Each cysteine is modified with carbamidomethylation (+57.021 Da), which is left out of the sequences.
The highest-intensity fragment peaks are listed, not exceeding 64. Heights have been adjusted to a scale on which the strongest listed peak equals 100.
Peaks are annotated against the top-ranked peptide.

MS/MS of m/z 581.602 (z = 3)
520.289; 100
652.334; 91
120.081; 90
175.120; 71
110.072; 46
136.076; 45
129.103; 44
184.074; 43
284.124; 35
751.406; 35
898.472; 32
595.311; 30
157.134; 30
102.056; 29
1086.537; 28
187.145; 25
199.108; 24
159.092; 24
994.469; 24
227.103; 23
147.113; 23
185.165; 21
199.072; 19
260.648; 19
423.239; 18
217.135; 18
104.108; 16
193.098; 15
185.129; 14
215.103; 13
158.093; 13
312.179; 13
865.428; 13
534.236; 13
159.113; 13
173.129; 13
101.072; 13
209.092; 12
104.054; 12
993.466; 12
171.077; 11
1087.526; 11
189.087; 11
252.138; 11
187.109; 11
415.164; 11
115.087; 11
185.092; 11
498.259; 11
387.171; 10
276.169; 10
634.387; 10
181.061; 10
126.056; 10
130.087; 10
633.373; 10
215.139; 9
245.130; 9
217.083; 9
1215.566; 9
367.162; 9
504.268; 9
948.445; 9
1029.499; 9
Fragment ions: 175.120 (y1), 312.179 (y2), 498.259 (y3), 595.311 (y4), 652.334 (y5), 751.406 (y6), 898.472 (y7), 1029.499 (y8), 1086.537 (y9), 1215.566 (y10), 217.083 (b2), 158.093 (y1-17), 199.072 (b2-18), 102.056 (a1), 189.087 (a2), 159.113 (int(SV-28)), 187.109 (int(SV)), 199.108 (int(PE-28)), 209.092 (int(PE-18)), 215.103 (int(VD)), 227.103 (int(PE)), 284.124 (int(PEG)), 415.164 (int(PEGM)), 104.054 (imm. M), 110.072 (imm. H), 120.081 (imm. F), 159.092 (imm. W)
Candidates, best first:
- ESVDPEGMFVGPWHR | 99%
Theoretical neutral mass: 1741.7882 Da | Explained intensity: 51% | Protein match: Putative D-arabinono-1,4-lactone oxidase (alo-1, Q7SGY1) | Species: Neurospora crassa | Measured neutral mass: 1741.784 Da

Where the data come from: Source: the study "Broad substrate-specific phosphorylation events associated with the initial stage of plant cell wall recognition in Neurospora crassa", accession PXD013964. Organism of origin: Neurospora crassa. Recorded for this sample: strain: FGSC 2489; genotype: wild type; medium: Vogel's salts, pre-grown on 2% sucrose; treatment: D-xylose; dose: 2 mM; time: 2 minute. Cleavage enzyme: trypsin. The mass spectrometer was Q Exactive.